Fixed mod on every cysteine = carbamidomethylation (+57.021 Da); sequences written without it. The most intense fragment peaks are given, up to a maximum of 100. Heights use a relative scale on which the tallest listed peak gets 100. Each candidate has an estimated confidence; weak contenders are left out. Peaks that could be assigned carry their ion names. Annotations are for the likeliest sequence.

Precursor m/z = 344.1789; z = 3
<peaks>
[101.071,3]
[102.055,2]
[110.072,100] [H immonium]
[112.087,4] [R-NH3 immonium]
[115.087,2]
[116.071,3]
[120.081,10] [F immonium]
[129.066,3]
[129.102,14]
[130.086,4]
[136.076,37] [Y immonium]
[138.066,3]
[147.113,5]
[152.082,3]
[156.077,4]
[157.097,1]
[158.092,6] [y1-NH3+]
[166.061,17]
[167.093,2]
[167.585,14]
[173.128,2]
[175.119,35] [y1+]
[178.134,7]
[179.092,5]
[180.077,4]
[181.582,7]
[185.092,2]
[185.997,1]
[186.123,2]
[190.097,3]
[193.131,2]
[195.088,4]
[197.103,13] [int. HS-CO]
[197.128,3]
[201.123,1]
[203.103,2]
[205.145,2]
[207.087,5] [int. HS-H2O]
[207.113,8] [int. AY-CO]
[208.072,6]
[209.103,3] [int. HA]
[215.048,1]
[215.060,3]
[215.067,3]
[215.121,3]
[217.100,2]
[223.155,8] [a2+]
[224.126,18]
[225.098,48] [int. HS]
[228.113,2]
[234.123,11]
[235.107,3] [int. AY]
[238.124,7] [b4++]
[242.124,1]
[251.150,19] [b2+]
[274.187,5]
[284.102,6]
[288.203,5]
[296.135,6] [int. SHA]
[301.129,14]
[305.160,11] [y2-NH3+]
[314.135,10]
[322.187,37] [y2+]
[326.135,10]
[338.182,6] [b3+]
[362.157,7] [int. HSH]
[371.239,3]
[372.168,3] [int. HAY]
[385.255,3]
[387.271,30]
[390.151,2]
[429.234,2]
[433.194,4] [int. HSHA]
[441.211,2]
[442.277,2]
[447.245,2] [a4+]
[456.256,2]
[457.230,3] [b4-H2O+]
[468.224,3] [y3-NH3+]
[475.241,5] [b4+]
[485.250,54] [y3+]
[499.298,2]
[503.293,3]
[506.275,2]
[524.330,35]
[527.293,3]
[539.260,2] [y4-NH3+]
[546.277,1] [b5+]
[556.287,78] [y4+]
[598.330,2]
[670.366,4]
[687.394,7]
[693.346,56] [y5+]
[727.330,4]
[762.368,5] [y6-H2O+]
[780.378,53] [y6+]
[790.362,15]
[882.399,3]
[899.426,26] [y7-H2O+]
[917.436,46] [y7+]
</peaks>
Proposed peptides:
  LHSHAYFR: secure
Mods: none
Molecular formula: C48H67N15O11
Precursor mass error: +0.4 ppm
Explained intensity: 67%
Cleavages seen: 7 of 7
Measured neutral mass: 1029.515 Da

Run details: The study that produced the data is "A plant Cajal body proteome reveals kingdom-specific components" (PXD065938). Sample species: Nicotiana benthamiana. Recorded for this sample: material: leaf; extract: streptavidin-enriched biotinylated proteins; treatment: biotin labelling; method: Q Exactive HF, top7; pooled peak list. Digestion enzyme: trypsin. These are deconvoluted peaks, so an ion of higher charge, the precursor included, can appear at its 1+ m/z.